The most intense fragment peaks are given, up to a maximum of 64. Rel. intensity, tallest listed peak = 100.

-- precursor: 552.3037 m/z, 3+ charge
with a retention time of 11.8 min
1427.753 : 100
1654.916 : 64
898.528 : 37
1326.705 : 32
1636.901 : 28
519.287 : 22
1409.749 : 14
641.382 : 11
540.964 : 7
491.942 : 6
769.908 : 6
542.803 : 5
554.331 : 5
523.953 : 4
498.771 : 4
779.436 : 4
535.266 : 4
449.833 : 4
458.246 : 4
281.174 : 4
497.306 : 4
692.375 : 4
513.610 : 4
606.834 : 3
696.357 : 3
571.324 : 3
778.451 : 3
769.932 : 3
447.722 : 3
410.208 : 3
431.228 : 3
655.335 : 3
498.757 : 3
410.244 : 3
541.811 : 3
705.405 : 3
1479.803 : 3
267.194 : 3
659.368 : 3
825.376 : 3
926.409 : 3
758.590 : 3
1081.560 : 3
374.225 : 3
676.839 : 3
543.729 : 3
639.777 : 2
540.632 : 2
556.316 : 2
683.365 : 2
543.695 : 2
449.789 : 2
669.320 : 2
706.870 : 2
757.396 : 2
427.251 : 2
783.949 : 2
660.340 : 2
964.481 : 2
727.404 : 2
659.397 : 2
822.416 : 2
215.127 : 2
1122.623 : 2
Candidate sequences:
1) VKTNQADTRPAVAAGR, 90%
PTMs: none
Calculated mass: 1653.8911 Da
Intensity explained: 64%
Bond coverage: 7 of 15
Observed mass: 1653.889 Da
Order taken from the database: A6-D7, T8-R9, P10-R16
Annotated peaks:
- y7, 641.382
- y9, 898.528
- y11++, 542.803
- y12++, 606.834
- y13, 1326.705
- y14, 1427.753
- y15+++, 519.287
- b5, 571.324
- b7, 757.396
- y14-H2O, 1409.749
- y15-NH3++, 769.908
- b9-H2O++, 498.771
- precursor, 1654.916
- int PAVAA, 410.244

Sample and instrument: The sample originates from Arabidopsis thaliana. Recorded for this sample: material: seedlings; time: 10 days; extract: anti-GFP immunoprecipitation. Digestion enzyme: trypsin. Instrument: timsTOF Pro; fragmentation: CID.